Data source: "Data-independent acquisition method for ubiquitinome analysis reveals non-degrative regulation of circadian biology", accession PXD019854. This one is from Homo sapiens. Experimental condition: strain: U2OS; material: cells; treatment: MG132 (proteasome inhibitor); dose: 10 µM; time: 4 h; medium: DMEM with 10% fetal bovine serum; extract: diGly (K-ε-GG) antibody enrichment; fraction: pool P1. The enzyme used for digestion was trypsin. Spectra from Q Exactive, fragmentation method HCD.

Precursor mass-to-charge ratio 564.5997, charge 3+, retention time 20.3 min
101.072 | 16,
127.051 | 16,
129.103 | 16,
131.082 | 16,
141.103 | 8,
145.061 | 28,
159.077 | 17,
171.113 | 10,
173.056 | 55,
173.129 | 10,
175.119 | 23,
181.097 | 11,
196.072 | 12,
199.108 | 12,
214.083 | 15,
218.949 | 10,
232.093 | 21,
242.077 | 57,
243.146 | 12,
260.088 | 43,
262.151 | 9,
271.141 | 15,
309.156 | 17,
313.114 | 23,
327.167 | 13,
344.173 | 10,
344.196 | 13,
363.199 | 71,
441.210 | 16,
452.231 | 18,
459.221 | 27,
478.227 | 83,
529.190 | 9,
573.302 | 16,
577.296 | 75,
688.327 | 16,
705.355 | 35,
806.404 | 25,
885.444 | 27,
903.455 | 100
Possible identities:
#1 DGSADTK[GG]PTQVDTSR	high, 99%
Molecular formula: C66H110N22O30 | Error: +0.9 ppm | Bonds covered: 11 of 14 | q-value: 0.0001 | From protein: Leucine-rich repeat neuronal protein 1 (LRRN1, Q6UXK5) | Organism: Homo sapiens | Observed mass: 1690.777 Da | Order not fixed by the main ion series: D1-G2, A4-T6
Fragment assignments: 101.072: Q immonium, 131.082: int SA-CO, 145.061: a2, 159.077: int SA, 171.113: int PT-CO, 173.056: b2, 175.119: y1, 181.097: int PT-H2O, 199.108: int PT, 232.093: a3, 242.077: b3-H2O, 260.088: b3, 262.151: y2, 309.156: int PTQ-H2O, 313.114: b4-H2O, 327.167: int PTQ, 344.173: y6-H2O++, 344.196: int TK[GG], 363.199: y3, 441.210: int DTK[GG]-H2O, 452.231: y8++, 459.221: int DTK[GG], 478.227: y4, 529.190: b6-H2O, 573.302: y9++, 577.296: y5, 688.327: y6-NH3, 705.355: y6, 806.404: y7, 885.444: y8-H2O, 903.455: y8